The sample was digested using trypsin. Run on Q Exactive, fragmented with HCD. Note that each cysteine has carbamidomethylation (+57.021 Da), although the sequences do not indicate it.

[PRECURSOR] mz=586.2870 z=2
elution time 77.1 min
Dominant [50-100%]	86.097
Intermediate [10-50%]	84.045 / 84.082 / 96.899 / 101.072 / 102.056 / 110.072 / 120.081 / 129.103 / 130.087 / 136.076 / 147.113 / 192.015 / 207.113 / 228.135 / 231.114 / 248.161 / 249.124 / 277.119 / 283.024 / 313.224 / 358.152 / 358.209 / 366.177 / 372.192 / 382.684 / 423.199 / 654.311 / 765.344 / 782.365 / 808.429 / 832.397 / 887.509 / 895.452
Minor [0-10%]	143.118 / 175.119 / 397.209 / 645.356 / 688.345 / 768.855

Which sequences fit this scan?
1. EFLQGAESYK | 99%

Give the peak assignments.
147.113 = y1; 397.209 = y3; 654.311 = y6; 782.365 = y7; 895.452 = y8; 277.119 = b2; 129.103 = y1-H2O; 130.087 = y1-NH3; 765.344 = y7-NH3; 382.684 = y7-H2O²⁺; 372.192 = b3-H2O; 102.056 = a1; 249.124 = a2; 84.045 = immonium E-H2O; 84.082 = immonium K-NH3; 86.097 = immonium L/I; 101.072 = immonium Q; 120.081 = immonium F; 136.076 = immonium Y

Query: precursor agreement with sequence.
The computed m/z is 586.2851; the error is therefore +3.2 ppm.

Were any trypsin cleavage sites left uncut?
There are none.

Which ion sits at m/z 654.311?
The peak at m/z 654.311 belongs to y6, i.e. the last 6 residues (GAESYK), charge 1+.